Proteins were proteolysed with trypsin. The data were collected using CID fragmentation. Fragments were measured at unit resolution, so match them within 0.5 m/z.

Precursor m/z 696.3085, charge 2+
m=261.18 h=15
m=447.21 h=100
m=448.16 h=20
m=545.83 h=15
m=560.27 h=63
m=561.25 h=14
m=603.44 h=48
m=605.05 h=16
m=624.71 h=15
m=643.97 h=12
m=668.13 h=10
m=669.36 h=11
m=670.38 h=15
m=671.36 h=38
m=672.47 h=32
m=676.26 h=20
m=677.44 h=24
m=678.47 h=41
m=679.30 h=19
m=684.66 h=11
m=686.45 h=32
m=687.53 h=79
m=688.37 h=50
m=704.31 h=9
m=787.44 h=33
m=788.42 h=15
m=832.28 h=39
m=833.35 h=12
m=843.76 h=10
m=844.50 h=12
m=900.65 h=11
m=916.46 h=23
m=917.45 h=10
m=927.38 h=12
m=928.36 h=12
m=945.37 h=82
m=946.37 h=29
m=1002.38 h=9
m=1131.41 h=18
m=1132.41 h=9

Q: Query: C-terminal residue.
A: Lysine, i.e. K.

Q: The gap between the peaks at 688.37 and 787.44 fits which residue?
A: The residue mass of valine (V) is 99.07, which matches the gap of 99.07.

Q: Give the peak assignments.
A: y2 +NK at 261.18, y4 +GE at 447.21, y5 +I at 560.27, y6 +Q at 688.37, y7 +V at 787.44, y8 +E at 916.46, y9(2+) +C(pam) at 545.83, y10(2+) +D at 603.44, b5 at 605.05, b6 +V at 704.31, b7 +Q at 832.28, b8 +I at 945.37, b9 +G at 1002.38, b10 +E at 1131.41, y6-H2O at 670.38, y6-NH3 at 671.36, b8-H2O at 927.38, b8-NH3 at 928.36, a6 at 676.26, precursor-H2O(2+) at 687.53, y5+i at 561.25, y7+i at 788.42, b7+i at 833.35, y8+i at 917.45, b8+i at 946.37, b10+i at 1132.41

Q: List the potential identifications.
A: GEDC(pam)EVQIGENK, probability 90%

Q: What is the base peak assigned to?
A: That's y4 at m/z 447.21, in other words the last 4 residues (GENK), charge 1+.